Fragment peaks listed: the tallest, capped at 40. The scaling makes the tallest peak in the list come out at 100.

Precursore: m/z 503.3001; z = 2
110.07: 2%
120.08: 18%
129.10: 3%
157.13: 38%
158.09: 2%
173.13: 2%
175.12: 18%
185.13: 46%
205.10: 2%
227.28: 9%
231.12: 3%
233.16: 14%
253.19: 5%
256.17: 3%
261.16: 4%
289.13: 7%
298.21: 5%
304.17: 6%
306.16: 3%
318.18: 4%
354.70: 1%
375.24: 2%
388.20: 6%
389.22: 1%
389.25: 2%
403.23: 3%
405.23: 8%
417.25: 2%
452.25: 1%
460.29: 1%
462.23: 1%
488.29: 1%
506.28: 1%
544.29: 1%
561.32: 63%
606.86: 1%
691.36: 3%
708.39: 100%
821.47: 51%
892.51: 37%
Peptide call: IAIFGVVMR
Est. probability: 99%
Monoisotopic mass: 1004.5841 Da | Precursor mass error: +1.5 ppm | Precursor neutral mass: 1004.586 Da
Assignments:
708.39 → y6
561.32 → y5
821.47 → y7
185.13 → b2
157.13 → a2
892.51 → y8
175.12 → y1
120.08 → immonium F
233.16 → internal IF-CO
405.23 → y3
289.13 → y2-NH3
388.20 → y3-NH3
304.17 → internal FGV
298.21 → b3
261.16 → internal IF
318.18 → internal IFG
256.17 → internal GVV
691.36 → y6-NH3
306.16 → y2
403.23 → internal FGVV
231.12 → internal VM
158.09 → y1-NH3
417.25 → internal IFGV
205.10 → internal FG
389.22 → internal AIFG
544.29 → y5-NH3
354.70 → y6++

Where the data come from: Digestion: trypsin. Peptides were fragmented with HCD.